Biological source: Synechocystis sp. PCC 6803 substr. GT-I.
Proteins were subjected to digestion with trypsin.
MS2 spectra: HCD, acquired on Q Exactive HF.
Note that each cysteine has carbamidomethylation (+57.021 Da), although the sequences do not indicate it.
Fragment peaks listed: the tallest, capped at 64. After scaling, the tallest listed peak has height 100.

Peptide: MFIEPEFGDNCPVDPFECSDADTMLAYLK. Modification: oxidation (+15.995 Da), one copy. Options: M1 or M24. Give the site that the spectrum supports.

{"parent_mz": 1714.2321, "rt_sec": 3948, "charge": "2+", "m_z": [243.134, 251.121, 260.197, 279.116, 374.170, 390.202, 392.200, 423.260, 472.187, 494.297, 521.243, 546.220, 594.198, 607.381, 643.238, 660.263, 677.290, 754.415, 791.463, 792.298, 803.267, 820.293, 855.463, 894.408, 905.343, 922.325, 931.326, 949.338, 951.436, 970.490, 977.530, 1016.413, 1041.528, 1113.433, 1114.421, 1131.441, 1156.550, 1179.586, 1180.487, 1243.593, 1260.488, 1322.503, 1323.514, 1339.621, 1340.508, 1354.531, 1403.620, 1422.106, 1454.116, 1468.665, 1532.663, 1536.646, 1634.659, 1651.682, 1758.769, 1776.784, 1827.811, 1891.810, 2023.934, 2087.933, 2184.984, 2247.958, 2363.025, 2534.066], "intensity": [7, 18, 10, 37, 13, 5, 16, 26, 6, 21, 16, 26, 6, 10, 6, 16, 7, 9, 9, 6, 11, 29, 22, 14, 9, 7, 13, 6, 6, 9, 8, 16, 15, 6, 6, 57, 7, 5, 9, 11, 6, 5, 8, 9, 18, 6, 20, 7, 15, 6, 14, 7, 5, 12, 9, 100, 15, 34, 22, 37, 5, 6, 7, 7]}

Site assignment: M24 (MFIEPEFGDNCPVDPFECSDADTM(ox)LAYLK). Supporting ion data: b2 at 279.116, y15 at 1776.784 and y18 at 2087.933. Fit: M24, not M1.

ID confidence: high
Fragment ions:
* 243.134 = IE internal
* 251.121 = a2
* 260.197 = y2
* 279.116 = b2
* 374.170 = PEF internal
* 390.202 = FIE internal
* 392.200 = b3
* 423.260 = y3
* 472.187 = CPVD internal
* 494.297 = y4
* 521.243 = b4
* 546.220 = PEFGD internal
* 607.381 = y5
* 660.263 = PEFGDN internal
* 754.415 = y6
* 791.463 = y7-CH4SO
* 855.463 = y7
* 894.408 = b7
* 951.436 = b8
* 970.490 = y8
* 977.530 = y9-CH4SO
* 1041.528 = y9
* 1156.550 = y10
* 1179.586 = y11-CH4SO
* 1243.593 = y11
* 1339.621 = y12-CH4SO
* 1403.620 = y12
* 1422.106 = y25-CH4SO²⁺
* 1454.116 = y25²⁺
* 1468.665 = y13-CH4SO
* 1532.663 = y13
* 1536.646 = b13
* 1634.659 = b14-NH3
* 1651.682 = b14
* 1758.769 = y15-H2O
* 1776.784 = y15
* 1827.811 = y16-CH4SO
* 1891.810 = y16
* 2023.934 = y18-CH4SO
* 2087.933 = y18
* 2247.958 = y19
* 2534.066 = y22